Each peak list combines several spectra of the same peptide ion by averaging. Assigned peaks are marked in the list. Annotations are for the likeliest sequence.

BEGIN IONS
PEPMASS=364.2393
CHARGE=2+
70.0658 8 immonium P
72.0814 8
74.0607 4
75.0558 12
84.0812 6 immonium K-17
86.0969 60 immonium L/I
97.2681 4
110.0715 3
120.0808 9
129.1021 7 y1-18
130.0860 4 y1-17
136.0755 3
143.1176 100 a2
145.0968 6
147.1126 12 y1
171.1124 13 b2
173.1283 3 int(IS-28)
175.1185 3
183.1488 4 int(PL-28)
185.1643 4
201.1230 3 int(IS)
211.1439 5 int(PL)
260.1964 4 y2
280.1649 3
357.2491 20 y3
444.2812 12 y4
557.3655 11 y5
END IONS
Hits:
* GIISPLK | very strong, 99%
Modifications: none
Calculated monoisotopic mass: 726.4640 Da
Species: Escherichia coli
Stretches of unproven order: G1-I2

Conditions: The sample originates from Escherichia coli. Acquired with HCD fragmentation.